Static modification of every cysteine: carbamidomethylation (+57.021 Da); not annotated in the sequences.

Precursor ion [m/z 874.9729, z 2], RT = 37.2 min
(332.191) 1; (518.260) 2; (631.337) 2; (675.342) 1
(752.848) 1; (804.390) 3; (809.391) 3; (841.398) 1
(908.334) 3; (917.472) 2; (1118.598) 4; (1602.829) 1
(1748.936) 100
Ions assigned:
mz,ion
332.191,y3+
518.260,y5+
631.337,y6+
809.391,b6+
1118.598,b9+
1602.829,b14+
1748.936,precursor+
Putative IDs:
  RYFNVEPLVIGENAK, 90%
Modifications: none
Chemical formula: C80H125N21O23
Error: +3.2 ppm
Explained intensity: 91%
Bonds covered: 5 of 14
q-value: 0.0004
From protein: Type III pantothenate kinase (coaX, Q9A6Z1)
Position in protein: 80-94

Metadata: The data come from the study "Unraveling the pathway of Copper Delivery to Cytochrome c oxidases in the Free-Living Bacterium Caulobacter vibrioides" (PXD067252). Taxon: Caulobacter vibrioides NA1000. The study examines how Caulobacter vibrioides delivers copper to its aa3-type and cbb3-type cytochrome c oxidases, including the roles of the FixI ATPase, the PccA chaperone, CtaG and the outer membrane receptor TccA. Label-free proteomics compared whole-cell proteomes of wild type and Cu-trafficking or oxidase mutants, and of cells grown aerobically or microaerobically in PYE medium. Experimental condition: strain: NA1000; material: whole cells. The proteins underwent trypsin digestion. The spectra were recorded on timsTOF Pro.